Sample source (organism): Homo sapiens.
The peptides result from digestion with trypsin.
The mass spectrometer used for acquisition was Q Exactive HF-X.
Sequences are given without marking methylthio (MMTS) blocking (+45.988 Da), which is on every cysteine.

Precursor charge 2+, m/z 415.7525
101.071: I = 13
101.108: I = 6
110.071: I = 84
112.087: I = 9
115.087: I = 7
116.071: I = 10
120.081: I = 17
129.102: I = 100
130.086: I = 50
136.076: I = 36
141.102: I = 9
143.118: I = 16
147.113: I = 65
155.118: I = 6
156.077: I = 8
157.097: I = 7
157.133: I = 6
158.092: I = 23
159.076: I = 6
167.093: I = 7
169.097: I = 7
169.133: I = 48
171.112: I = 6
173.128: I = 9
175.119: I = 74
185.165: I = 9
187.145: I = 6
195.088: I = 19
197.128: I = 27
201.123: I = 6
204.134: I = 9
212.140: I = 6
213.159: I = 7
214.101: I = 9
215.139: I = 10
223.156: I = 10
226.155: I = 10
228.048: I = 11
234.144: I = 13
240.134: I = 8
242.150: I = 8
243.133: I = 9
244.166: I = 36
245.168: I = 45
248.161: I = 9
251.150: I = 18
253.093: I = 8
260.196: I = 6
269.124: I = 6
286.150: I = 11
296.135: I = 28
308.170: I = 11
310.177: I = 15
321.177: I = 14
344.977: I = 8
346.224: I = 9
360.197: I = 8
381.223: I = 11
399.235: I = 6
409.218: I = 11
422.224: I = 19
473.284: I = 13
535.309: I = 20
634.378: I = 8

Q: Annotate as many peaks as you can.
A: imm(K) = 101.108 | y1-H2O = 129.102 | y1-NH3 = 130.086 | y1 = 147.113 | a2 = 169.133 | b2 = 197.128 | y2 = 234.144 | y3 = 321.177 | y4 = 422.224 | y5 = 535.309 | y6 = 634.378

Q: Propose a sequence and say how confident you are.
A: VPVITSSK
Probability correct: 0.98
Also possible: nothing close

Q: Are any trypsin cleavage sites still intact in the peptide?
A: Missed sites: 0.

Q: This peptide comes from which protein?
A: BTB/POZ domain-containing adapter for CUL3-mediated RhoA degradation protein 3 (KCTD10, Q9H3F6), residues 140 to 147.

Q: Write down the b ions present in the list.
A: b2.